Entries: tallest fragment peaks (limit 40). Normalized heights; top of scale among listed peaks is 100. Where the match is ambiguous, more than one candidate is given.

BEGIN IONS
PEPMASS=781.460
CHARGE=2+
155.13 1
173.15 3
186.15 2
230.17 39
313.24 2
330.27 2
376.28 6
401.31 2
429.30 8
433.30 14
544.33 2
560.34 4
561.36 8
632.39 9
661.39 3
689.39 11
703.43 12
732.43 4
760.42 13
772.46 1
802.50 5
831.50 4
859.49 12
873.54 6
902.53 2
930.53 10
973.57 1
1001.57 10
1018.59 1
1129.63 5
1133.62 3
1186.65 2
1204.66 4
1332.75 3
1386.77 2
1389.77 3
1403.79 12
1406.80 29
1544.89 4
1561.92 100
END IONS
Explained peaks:
| m/z | ion |
|---|---|
| 376.28 | y1 |
| 433.30 | y2 |
| 561.36 | y3 |
| 632.39 | y4 |
| 703.43 | y5 |
| 802.50 | y6 |
| 873.54 | y7 |
| 1133.62 | y9 |
| 1204.66 | y10 |
| 429.30 | b2 |
| 560.34 | b3 |
| 689.39 | b4 |
| 760.42 | b5 |
| 859.49 | b6 |
| 930.53 | b7 |
| 1001.57 | b8 |
| 1129.63 | b9 |
| 1186.65 | b10 |
| 544.33 | y3-NH3 |
| 330.27 | a1 |
| 401.31 | a2 |
| 661.39 | a4 |
| 732.43 | a5 |
| 831.50 | a6 |
| 902.53 | a7 |
| 973.57 | a8 |
| 772.46 | precursor-H2O²⁺ |
| 1561.92 | precursor |
| 230.17 | whole tag |
ID: K(tmt)AMEAVAAQGK(tmt) (prob. 80%) / (tmt)-KAMEAVAAQGK(tmt) (prob. 15%)
Localization is not certain.
Neutral mass: 1560.905 Da

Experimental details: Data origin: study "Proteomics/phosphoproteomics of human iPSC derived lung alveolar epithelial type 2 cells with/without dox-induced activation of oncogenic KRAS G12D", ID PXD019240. The biological material was derived from Homo sapiens. Sample details: strain: iPSC line with NKX2-1 GFP and SFTPC tdTomato reporters; material: iPSC-derived alveolar epithelial type 2 cells; genotype: doxycycline-inducible KRAS G12D in AAVS1; extract: whole proteome; tmt mix: doxycycline vs vehicle. Peptides were generated by digestion with trypsin. Instrument of acquisition: Q Exactive HF-X. Multiply charged fragments may be listed at their singly charged m/z, since the data were charge-deconvoluted.